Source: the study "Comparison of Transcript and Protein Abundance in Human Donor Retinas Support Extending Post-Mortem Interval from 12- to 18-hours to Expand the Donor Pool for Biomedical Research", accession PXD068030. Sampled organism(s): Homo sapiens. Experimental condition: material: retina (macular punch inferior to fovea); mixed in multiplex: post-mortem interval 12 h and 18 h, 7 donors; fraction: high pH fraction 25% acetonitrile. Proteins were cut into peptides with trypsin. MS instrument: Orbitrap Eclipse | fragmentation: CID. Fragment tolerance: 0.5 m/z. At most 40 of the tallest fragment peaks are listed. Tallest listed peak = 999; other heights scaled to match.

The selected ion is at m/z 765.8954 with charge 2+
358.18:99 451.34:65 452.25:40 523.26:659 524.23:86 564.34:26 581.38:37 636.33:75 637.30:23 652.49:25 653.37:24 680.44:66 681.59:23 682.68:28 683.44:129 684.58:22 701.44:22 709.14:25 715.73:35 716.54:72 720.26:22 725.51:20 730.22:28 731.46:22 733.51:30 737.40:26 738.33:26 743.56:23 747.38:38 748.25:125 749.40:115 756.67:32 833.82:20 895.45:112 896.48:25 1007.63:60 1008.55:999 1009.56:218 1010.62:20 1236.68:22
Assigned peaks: y4 523.26 | y4 M+1 524.23 | y5 636.33 | y5 M+1 637.30 | b4 725.51 | y6 749.40 | b6 895.45 | b6 M+1 896.48 | y9 or b7 1008.55 | b9 1236.68
Match: [+304.2071]-AFDSGIIPMEF 99%
Mods: a TMTpro tag on the N-terminus
Mass error: +0.1 ppm
Share of listed intensity explained: 60%
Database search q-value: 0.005
Source protein: ATP-citrate synthase (ACLY, P53396)
Protein positions: 949-959
Measured neutral mass: 1529.776 Da